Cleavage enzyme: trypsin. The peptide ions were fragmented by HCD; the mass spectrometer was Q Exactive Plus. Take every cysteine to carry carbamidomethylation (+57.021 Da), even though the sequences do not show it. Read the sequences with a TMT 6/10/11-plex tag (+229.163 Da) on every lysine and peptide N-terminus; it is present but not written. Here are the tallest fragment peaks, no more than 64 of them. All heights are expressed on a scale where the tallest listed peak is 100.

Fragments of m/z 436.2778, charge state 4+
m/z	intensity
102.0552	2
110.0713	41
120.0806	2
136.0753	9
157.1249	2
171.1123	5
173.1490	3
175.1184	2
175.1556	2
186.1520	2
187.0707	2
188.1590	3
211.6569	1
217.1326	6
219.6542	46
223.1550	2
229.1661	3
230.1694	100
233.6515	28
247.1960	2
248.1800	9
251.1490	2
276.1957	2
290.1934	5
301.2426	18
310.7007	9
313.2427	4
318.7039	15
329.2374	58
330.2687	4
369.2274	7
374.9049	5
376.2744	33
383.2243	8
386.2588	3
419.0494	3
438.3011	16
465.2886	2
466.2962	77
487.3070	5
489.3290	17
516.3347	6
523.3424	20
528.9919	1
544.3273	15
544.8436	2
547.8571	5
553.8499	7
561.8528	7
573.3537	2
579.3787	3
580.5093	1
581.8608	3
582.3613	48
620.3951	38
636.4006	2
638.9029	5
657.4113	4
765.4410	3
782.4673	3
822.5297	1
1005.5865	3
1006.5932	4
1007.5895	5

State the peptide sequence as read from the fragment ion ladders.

The neutral mass is 1741.082 Da for the 4+ precursor at m/z 436.2778.

Starting from water plus a proton (19.018), the y series reads from the C-terminus:
y1 376.2744: +357.2566 = K(+229.16)
y2 523.3424: +147.0680 = F
y3 620.3951: +97.0527 = P
MH+ - last y ion: 1121.69 = residues left unassigned

b ions, from the N-terminus, starting at a proton (1.007):
b1 329.2374: +328.2301 = V with the terminal +229.16
b2 466.2962: +137.0588 = H
b3 579.3787: +113.0825 = L/I
b4 636.4006: +57.0219 = G
b5 765.4410: +129.0404 = E

b 765.4410 plus y 620.3951 differs from the neutral mass plus two protons by 357.26 = K(+229.16)

This spectrum was matched to VHLGEKPFK, which has a computed mass of 1741.086 Da. These steps cannot tell L from I.

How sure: 99%
Peak labels: 102.0552: immonium E, 110.0713: immonium H, 120.0806: immonium F, 171.1123: int LG, 187.0707: int GE, 223.1550: int HL-CO, 230.1694: tag ion, 233.6515: b2²⁺, 251.1490: int HL, 290.1934: b3²⁺, 301.2426: a1, 310.7007: y3²⁺, 318.7039: b4²⁺, 329.2374: b1, 374.9049: b6³⁺, 376.2744: y1, 383.2243: b5²⁺, 438.3011: a2, 466.2962: b2, 487.3070: int EK, 489.3290: y4²⁺, 523.3424: y2, 544.3273: int GEK, 544.8436: y5-H2O²⁺, 553.8499: y5²⁺, 561.8528: b6²⁺, 573.3537: y6-H2O²⁺, 579.3787: b3, 582.3613: y6²⁺, 620.3951: y3, 636.4006: b4, 638.9029: y7²⁺, 657.4113: int LGEK, 765.4410: b5